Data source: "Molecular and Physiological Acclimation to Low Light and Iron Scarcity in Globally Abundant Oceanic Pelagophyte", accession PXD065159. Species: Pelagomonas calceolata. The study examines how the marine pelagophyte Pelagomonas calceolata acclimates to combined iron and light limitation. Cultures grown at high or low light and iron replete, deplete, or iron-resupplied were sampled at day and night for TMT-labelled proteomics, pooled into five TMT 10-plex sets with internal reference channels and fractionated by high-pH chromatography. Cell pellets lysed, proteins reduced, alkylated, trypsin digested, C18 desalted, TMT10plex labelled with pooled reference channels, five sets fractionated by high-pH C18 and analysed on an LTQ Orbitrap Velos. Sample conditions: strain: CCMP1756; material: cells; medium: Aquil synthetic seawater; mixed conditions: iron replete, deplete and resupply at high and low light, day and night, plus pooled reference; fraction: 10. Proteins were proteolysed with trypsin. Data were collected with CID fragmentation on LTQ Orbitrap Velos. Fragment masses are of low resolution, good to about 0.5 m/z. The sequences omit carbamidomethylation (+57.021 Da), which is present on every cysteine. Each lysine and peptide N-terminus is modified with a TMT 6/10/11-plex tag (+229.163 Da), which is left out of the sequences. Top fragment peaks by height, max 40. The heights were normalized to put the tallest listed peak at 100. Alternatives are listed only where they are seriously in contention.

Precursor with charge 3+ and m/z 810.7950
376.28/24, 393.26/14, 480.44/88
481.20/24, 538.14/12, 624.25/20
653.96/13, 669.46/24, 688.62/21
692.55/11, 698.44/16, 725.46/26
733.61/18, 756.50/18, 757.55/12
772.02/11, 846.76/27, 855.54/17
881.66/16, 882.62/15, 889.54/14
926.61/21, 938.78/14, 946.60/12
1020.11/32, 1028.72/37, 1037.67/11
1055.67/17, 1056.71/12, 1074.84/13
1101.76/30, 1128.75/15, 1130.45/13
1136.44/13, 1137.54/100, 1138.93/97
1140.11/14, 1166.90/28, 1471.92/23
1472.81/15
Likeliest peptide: YFESVAEETADILKK
Estimated probability: 0.99
Calculated monoisotopic mass: 2429.3662 Da
Error: -1.3 ppm
Residues the ladder does not order: F2-E3, T9-A10
Marked peaks:
y1+ +K: 376.28
y2+ +K: 733.61
y3+ +L: 846.76
y4++ +I: 480.44
y5+ +D: 1074.84
y5++: 538.14
y7++ +TA: 624.25
y8++ +E: 688.62
y12++: 881.66
b1+ +Y: 393.26
b3+ +FE: 669.46
b4+ +S: 756.50
b5+ +V: 855.54
b6+ +A: 926.61
b7+ +E: 1055.67
b11+: 1471.92
y6-NH3+: 1128.75
b7-H2O+: 1037.67
b7+ iso1: 1056.71
b11+ iso1: 1472.81